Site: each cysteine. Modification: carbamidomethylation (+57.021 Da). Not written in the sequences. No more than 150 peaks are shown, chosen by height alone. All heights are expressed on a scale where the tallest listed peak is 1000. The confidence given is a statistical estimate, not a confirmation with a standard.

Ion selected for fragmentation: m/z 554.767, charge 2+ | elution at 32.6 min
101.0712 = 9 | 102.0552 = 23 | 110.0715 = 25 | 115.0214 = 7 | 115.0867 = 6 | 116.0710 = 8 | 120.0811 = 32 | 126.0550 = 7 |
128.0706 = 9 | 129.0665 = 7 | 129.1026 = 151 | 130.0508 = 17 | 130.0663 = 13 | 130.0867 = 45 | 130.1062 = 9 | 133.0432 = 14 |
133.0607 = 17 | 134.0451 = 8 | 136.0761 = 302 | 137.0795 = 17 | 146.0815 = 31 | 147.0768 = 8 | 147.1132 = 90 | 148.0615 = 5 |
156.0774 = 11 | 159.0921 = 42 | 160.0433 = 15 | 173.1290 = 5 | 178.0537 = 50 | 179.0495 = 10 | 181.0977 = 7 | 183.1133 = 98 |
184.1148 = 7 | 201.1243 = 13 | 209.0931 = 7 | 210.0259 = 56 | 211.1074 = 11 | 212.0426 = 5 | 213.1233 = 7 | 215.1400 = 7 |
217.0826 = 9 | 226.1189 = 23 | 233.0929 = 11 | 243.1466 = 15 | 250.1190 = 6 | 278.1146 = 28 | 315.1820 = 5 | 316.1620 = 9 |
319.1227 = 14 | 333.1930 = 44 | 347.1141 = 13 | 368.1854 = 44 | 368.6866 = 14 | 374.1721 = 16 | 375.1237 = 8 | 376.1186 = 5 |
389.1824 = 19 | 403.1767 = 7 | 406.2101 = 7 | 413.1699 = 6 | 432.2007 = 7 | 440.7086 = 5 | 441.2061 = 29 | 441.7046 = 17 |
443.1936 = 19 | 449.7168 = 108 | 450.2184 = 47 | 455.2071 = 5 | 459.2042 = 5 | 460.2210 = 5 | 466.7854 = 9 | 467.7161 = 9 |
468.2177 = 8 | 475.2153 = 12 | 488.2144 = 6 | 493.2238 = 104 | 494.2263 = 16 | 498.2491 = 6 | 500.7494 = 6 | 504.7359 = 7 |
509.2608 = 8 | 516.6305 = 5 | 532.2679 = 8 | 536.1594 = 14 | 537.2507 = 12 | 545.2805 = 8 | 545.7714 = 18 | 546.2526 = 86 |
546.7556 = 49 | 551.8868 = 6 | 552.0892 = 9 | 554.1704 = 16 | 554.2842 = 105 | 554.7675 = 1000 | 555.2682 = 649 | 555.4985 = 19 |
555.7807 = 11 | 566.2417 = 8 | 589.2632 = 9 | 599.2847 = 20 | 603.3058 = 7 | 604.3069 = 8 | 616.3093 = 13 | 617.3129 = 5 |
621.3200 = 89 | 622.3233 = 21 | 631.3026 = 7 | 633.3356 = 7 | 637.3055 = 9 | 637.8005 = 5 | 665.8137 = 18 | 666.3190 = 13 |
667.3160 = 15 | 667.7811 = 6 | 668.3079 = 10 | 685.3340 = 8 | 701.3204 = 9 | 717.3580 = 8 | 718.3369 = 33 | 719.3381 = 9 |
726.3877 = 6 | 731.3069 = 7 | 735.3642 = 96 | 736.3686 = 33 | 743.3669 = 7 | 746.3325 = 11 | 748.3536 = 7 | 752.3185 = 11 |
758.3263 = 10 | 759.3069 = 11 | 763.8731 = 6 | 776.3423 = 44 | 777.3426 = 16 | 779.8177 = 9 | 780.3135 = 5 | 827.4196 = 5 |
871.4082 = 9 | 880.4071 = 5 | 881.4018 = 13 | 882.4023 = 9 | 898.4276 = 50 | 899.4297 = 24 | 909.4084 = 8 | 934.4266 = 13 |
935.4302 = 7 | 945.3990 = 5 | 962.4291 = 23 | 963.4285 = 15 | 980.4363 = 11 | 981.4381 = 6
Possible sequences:
#1 (-17.03)-QVYNKCWK - 99%
Modifications: cyclisation to pyroglutamate on the N-terminus
Theoretical neutral mass: 1107.5172 Da
Explained intensity: 77%
Bonds covered: 6 of 7
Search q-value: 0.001
Taxon: Homo sapiens
Precursor neutral mass: 1107.519 Da
Order taken from the database: Q1-V2
Explained peaks: y1 (147.1132); y2 (333.1930); y3 (493.2238); y4 (621.3200); y5 (735.3642); y5^2 (368.1854); y6 (898.4276); y6^2 (449.7168); b2 (211.1074); b3 (374.1721); b4 (488.2144); b5 (616.3093); b6 (776.3423); b7 (962.4291); y1-H2O (129.1026); y1-NH3 (130.0867); y2-H2O (315.1820); y3-H2O (475.2153); y4-H2O (603.3058); y5-NH3 (718.3369); y6-NH3 (881.4018); y6-NH3^2 (441.2061); b5-NH3 (599.2847); b6-H2O (758.3263); b7-NH3 (945.3990); a2 (183.1133); a4 (460.2210); a7 (934.4266); precursor-NH3^2 (546.2526); precursor^2 (554.7675); int(NK) (243.1466); int(YN-CO) (250.1190); int(YN) (278.1146); int(NKC) (403.1767); int(YNK) (406.2101); int(YNKC) (566.2417); imm. Q (101.0712); imm. C(cam) (133.0432); imm. Y (136.0761); imm. W (159.0921); imm. Y iso1 (137.0795); a2 iso1 (184.1148); y5^2 iso1 (368.6866); y6-NH3^2 iso1 (441.7046); y6^2 iso1 (450.2184); y3 iso1 (494.2263); precursor-NH3^2 iso1 (546.7556); precursor^2 iso1 (555.2682); b5 iso1 (617.3129); y4 iso1 (622.3233); y5-NH3 iso1 (719.3381); y5 iso1 (736.3686); b6 iso1 (777.3426); y6-NH3 iso1 (882.4023); y6 iso1 (899.4297); a7 iso1 (935.4302); b7 iso1 (963.4285)

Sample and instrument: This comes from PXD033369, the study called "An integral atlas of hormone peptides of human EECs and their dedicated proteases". Biological source: Homo sapiens. The sample: genotype: wild type. A protease was not used on the sample before the peptides were measured. MS instrument: Orbitrap Exploris 480.